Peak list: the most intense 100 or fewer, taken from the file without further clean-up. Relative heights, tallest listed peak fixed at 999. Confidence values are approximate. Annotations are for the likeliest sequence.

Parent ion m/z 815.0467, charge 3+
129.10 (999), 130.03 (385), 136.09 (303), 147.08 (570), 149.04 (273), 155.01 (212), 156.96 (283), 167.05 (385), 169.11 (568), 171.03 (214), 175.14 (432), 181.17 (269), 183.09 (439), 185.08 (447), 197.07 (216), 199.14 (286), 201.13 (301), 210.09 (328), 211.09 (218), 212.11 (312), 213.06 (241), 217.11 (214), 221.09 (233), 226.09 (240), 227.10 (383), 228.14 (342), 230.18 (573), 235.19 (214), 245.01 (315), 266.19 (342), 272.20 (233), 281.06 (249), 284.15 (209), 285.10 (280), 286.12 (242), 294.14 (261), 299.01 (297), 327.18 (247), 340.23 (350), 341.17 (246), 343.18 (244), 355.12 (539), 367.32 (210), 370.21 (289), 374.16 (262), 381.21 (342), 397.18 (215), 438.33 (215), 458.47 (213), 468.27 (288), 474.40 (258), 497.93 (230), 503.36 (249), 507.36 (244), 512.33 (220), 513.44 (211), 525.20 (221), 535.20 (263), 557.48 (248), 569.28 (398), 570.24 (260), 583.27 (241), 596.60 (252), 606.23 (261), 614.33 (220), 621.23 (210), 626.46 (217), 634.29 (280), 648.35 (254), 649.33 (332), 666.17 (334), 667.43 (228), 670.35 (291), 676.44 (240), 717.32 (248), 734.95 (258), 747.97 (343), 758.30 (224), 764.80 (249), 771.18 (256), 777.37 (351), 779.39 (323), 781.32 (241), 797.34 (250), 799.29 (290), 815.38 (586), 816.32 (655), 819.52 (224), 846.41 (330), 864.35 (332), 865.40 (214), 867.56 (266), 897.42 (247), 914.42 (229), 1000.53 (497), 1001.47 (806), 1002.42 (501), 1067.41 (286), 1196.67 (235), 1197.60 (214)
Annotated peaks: 129.10 (y1-H2O) | 147.08 (y1) | 1000.53 (y9) | 569.28 (y5) | 227.10 (b2) | 777.37 (b7-H2O) | 381.21 (y3) | 864.35 (b8-H3PO4) | 649.33 (b6-NH3) | 670.35 (y6) | 799.29 (y7) | 468.27 (y4) | 199.14 (a2) | 285.10 (y5²⁺) | 294.14 (y2) | 648.35 (b6-H2O) | 781.32 (y7-H2O) | 1196.67 (y11) | 865.40 (b8-H3PO4+i) | 1197.60 (y11+i)
Shortlist:
1) EPTKPLES[Phospho]PTSPVSNETTSSFK (confidence 0.45)
2) EPTKPLESPTS[Phospho]PVSNETTSSFK (confidence 0.45)
3) EPTKPLESPT[Phospho]SPVSNETTSSFK (confidence 0.05)
The peaks do not settle the modification site.
Protein: A-kinase anchor protein 12 (Akap12, Q9WTQ5)
Measured neutral mass: 2442.118 Da

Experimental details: Species: Mus musculus. Analysis was carried out on Orbitrap Fusion Lumos. Expect fragment mass errors of up to 0.5 m/z.